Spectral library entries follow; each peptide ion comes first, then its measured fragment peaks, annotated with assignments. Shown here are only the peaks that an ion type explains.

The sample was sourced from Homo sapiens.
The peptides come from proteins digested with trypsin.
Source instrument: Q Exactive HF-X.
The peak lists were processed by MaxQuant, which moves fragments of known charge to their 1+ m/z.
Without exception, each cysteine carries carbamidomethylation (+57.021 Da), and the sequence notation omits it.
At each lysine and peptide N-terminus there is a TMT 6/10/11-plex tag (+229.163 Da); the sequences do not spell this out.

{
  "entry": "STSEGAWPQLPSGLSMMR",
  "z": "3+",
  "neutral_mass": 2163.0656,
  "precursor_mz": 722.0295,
  "ions": [[101.0709, 7.3, "imm Q"], [102.0549, 5.8, "imm E"], [157.0973, 3.5, "internal PS-CO"], [158.0925, 4.0, "y1-NH3"], [159.0918, 73.4, "imm W"], [175.1191, 20.7, "y1"], [185.0922, 6.4, "internal PS"], [198.1237, 11.2, "internal PQ-CO"], [224.1028, 3.3, "internal PSG-H2O"], [226.1187, 63.3, "internal PQ"], [230.1702, 54.6, "tag ion"], [242.1136, 4.4, "internal PSG"], [289.1328, 3.4, "y2-NH3"], [317.2018, 3.9, "b1"], [339.2025, 10.1, "internal PQL"], [355.1979, 4.0, "internal LPSG"], [418.2495, 3.7, "b2"], [505.2818, 5.4, "b3"], [524.2320, 4.6, "y4"], [606.3294, 3.1, "a4"], [634.3255, 12.3, "b4"], [691.3466, 45.2, "b5"], [694.3374, 5.8, "y6"], [734.3887, 32.6, "a6"], [762.3839, 90.2, "b6"], [781.3698, 14.1, "y7"], [861.4005, 5.9, "y8-NH3"], [878.4222, 100.0, "y8"], [920.4675, 17.9, "a7"], [948.4634, 31.7, "b7"], [991.5062, 18.8, "y9"], [1102.5413, 3.3, "y10-NH3"], [1119.5688, 5.6, "y10"], [1216.6180, 25.2, "y11"]]
}
Match confidence: 99%

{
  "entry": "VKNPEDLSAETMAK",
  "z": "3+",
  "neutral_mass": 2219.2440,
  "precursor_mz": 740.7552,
  "ions": [[199.1076, 4.8, "internal PE-CO"], [227.1026, 5.8, "internal PE"], [230.1700, 53.6, "tag ion"], [329.2383, 4.3, "b1"], [376.2756, 26.2, "y1"], [447.3127, 17.7, "y2"], [578.3530, 12.2, "y3"], [679.4011, 18.1, "y4"], [686.4971, 5.3, "b2"], [800.5398, 16.0, "b3"], [808.4431, 10.2, "y5"], [879.4827, 8.0, "y6"], [966.5125, 12.7, "y7"], [998.6406, 4.0, "a5"], [1026.6349, 12.0, "b5"], [1079.5973, 8.1, "y8"], [1141.6625, 100.0, "b6"], [1254.7457, 17.6, "b7"], [1313.7845, 3.7, "a8"], [1323.7671, 13.2, "b8-H2O"], [1341.7793, 22.0, "b8"], [1394.8020, 7.3, "b9-H2O"], [1412.8156, 12.8, "b9"], [1541.8555, 11.7, "b10"], [1624.8917, 8.1, "b11-H2O"], [1642.9056, 6.7, "b11"]]
}
Match confidence: 99%

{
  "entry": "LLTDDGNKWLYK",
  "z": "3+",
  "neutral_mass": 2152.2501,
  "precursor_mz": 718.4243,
  "ions": [[136.0756, 12.4, "imm Y"], [159.0916, 5.4, "imm W"], [230.1699, 100.0, "tag ion"], [315.2591, 16.8, "a1"], [343.2538, 30.8, "b1"], [376.2753, 37.5, "y1"], [456.3378, 8.1, "b2"], [539.3394, 9.8, "y2"], [557.3859, 4.2, "b3"], [652.4232, 6.0, "y3"], [672.4120, 14.1, "b4"], [787.4408, 17.0, "b5"], [799.4496, 11.0, "b10-NH3++"], [838.5042, 5.3, "y4"], [1366.8257, 43.2, "y7"], [1473.8451, 4.7, "a9"], [1481.8521, 12.8, "y8"], [1501.8435, 4.5, "b9"], [1614.9270, 4.7, "b10"], [1697.9246, 4.5, "y10"], [1811.0072, 4.0, "y11"]]
}
Match confidence: 99%